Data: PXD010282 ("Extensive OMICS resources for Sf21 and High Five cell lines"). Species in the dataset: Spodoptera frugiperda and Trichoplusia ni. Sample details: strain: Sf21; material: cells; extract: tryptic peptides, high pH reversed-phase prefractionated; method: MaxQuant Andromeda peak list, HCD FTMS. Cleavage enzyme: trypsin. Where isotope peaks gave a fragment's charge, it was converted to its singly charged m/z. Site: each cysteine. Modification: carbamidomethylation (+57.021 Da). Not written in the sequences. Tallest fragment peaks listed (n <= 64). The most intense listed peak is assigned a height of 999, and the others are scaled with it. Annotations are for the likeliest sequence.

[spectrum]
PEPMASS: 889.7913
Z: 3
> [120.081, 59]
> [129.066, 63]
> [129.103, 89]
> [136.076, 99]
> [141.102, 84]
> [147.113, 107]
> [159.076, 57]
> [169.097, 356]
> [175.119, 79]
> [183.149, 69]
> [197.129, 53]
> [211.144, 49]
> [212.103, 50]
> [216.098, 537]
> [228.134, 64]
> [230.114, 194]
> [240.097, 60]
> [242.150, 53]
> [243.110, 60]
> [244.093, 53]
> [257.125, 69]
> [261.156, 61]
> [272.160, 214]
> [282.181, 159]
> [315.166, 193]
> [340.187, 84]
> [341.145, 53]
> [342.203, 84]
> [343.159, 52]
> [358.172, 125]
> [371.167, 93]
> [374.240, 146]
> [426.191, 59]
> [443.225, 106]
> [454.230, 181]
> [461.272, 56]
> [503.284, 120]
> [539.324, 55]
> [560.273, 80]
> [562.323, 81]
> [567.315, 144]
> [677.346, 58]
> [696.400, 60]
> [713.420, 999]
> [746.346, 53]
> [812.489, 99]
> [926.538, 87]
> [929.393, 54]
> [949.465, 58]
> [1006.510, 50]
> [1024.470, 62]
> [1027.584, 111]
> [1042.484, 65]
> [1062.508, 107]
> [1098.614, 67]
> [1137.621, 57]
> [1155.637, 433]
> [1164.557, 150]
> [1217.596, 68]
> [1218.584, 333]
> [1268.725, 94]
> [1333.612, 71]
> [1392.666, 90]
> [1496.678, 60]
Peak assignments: y1 at 147.113 | y3 at 374.240 | y4 at 503.284 | y6 at 713.420 | y7 at 812.489 | y8 at 926.538 | y9 at 1027.584 | y10 at 1098.614 | y11 at 1155.637 | y12 at 1268.725 | b2 at 216.098 | b3 at 315.166 | b4 at 443.225 | b10 at 929.393 | b11 at 1042.484 | y1-H2O at 129.103 | y6-NH3 at 696.400 | y11-H2O at 1137.621 | b11-H2O at 1024.470 | AG internal at 129.066 | PI-CO internal at 183.149 | VP internal at 197.129 | PI internal at 211.144 | TQ-H2O internal at 212.103 | VQ internal at 228.134 | TQ internal at 230.114 | QI internal at 242.150 | QD internal at 244.093 | QQ internal at 257.125 | GIT internal at 272.160 | PIE internal at 340.187 | VQD internal at 343.159 | TQQ internal at 358.172 | PIEN internal at 454.230 | PIENI internal at 567.315
Sequences that fit:
#1 TNVQDGEAGGITQQIGATNVPIENIK (0.99)
Intensity explained: 65% | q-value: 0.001 | Observed mass: 2666.352 Da | Order not shown by the fragments: T1-N2, D5-G10, T12-Q14, P21-I22, N24-I25